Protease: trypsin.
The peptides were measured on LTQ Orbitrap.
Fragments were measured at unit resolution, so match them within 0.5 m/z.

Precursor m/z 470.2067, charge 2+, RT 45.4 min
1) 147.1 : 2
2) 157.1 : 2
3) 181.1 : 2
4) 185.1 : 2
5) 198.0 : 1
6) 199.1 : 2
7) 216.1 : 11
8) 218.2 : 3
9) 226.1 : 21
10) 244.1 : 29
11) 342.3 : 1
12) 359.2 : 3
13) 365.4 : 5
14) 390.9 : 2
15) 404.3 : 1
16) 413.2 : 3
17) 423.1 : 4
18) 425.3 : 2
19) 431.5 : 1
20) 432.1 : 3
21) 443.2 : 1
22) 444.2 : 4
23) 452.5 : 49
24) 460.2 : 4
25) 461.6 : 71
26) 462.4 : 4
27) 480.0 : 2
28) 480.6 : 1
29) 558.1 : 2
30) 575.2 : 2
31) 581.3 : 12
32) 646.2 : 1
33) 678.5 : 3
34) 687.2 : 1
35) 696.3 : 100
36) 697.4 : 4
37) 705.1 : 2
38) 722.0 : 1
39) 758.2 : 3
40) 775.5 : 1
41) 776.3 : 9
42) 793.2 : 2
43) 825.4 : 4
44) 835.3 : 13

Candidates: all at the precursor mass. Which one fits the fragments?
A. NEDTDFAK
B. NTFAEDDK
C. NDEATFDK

Answer: A
How many b and y ions match? 14 for A, 6 for B and 7 for C.

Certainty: 99%
Marked peaks: 147.1 y1; 216.1 a2; 218.2 y2; 226.1 b2-H2O; 244.1 b2; 359.2 b3; 365.4 y3; 413.2 y7^2+; 432.1 a4; 460.2 b4; 461.6 prec-H2O^2+; 558.1 b5-NH3; 575.2 b5; 581.3 y5; 678.5 y6-H2O; 696.3 y6; 697.4 y6 isotope; 705.1 b6-NH3; 776.3 b7-NH3; 793.2 b7; 825.4 y7